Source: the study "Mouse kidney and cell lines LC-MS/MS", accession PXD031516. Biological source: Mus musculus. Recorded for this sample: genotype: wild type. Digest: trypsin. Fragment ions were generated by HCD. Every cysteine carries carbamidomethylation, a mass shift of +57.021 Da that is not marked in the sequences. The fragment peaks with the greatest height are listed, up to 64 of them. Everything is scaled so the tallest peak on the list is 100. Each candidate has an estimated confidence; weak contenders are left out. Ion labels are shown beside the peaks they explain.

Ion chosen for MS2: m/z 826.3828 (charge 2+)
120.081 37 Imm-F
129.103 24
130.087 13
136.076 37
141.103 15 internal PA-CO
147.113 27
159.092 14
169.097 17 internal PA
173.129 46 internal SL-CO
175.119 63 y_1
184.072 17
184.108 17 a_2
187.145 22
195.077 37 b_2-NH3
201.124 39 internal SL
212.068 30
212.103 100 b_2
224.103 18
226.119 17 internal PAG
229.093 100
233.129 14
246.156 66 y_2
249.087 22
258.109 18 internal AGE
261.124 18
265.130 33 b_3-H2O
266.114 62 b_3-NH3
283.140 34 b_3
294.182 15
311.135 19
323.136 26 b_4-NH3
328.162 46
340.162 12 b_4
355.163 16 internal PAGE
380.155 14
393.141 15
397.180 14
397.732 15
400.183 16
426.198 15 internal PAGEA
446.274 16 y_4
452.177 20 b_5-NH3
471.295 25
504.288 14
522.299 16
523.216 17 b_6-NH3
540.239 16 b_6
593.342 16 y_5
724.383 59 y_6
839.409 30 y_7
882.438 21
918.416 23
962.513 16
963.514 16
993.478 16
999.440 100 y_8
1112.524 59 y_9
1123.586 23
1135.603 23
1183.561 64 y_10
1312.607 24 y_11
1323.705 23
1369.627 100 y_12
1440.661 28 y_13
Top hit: NPAGEAICDMFSLAR (0.99)
Mods: only the fixed ones
Monoisotopic mass: 1650.7494 Da
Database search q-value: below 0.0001
Source protein: DNA excision repair protein ERCC-6-like (Ercc6l, Q8BHK9)
Residues: 350-364
Organism: Mus musculus
Order not shown by the fragments: N1-P2, S12-L13
Likely co-fragmented peptide: NNVSLLQSCIDLFK, charge 2, m/z 825.93; its peaks: y_1 147.11, b_2 229.09, y_2 294.18, b_3 328.16, y_7 882.44, y_9 1123.59, y_11 1323.71